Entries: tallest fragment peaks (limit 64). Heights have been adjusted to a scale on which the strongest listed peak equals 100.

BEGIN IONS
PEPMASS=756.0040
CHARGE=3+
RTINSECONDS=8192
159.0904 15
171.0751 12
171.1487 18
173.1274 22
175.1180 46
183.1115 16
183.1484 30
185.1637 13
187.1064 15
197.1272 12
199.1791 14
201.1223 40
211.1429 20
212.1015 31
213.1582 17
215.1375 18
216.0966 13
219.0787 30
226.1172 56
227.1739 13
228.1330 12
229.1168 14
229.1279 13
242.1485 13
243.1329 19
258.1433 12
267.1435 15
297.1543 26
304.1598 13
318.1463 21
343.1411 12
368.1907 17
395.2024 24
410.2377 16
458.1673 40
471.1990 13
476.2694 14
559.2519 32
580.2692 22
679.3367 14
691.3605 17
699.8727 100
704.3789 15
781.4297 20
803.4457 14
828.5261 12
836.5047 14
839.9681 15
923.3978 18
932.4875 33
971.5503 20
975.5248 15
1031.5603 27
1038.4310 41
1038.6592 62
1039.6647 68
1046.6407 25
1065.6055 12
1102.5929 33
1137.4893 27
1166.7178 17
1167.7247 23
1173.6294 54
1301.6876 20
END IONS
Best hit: LEC[+57.0215]GVPNMDIVDDEVFEER
Match probability: 0.99
Alternative assignments: none
Mass error: -1.2 ppm
Bond coverage: 9 of 18
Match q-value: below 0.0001
Taxon: Sparus aurata
Fragment assignments: y1 (175.1180), a2 (215.1375), b2 (243.1329), y2 (304.1598), b5 (559.2519), y4 (580.2692), y5 (679.3367), y7 (923.3978), y8 (1038.4310), y9 (1137.4893)

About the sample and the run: Sampled organism(s): Sparus aurata. Experimental condition: material: skin mucus; treatment: hypoxia. The protein sample was treated with trypsin for digestion. Instrument: Q Exactive.